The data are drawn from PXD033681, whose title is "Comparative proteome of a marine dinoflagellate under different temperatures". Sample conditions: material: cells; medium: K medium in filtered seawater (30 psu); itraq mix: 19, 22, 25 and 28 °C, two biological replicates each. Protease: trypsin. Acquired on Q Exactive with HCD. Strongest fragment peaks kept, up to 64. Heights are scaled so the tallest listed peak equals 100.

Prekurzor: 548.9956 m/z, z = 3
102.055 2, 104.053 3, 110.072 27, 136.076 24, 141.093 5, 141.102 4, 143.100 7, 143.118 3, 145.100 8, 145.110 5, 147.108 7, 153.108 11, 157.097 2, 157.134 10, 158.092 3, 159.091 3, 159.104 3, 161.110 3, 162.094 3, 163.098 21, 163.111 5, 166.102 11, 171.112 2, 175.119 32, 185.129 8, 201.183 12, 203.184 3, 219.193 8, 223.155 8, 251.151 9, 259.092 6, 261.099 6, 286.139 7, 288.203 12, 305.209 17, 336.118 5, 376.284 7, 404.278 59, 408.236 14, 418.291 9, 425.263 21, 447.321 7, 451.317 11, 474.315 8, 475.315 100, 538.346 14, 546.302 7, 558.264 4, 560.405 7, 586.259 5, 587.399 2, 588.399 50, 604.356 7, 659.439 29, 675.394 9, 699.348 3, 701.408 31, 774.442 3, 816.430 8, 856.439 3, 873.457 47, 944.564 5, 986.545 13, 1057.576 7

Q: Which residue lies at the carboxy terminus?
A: Arginine [R].

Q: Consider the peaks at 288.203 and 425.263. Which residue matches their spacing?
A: Between the peaks lies a gap of 137.060, matching histidine (H), for which the residue mass is 137.059.

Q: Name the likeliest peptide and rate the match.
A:
#1 (itraq8)-VALALGDYLHIR, probability 99%

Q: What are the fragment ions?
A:
* 110.072 = immonium H
* 136.076 = immonium Y
* 143.118 = internal-LG-CO
* 157.134 = internal-AL-CO
* 158.092 = y1-NH3
* 171.112 = internal-LG
* 175.119 = y1
* 185.129 = internal-AL
* 223.155 = internal-LH-CO
* 251.151 = internal-LH
* 286.139 = internal-LGD
* 288.203 = y2
* 336.118 = internal-GDY
* 376.284 = a1
* 404.278 = b1
* 408.236 = y3-NH3
* 425.263 = y3
* 447.321 = a2
* 475.315 = b2
* 538.346 = y4
* 560.405 = a3
* 588.399 = b3
* 659.439 = b4
* 701.408 = y5
* 816.430 = y6
* 856.439 = y7-NH3
* 873.457 = y7
* 944.564 = b7
* 986.545 = y8
* 1057.576 = y9

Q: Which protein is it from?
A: RNA helicase (PCOR1329_LOCUS74215, A0ABN9XCD3, Prorocentrum cordatum), residues 144 to 155 (other genes whose proteins hold it: 2).

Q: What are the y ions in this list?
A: y1, y2, y3, y4, y5, y6, y7, y8 and y9.

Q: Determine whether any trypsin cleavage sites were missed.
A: Zero.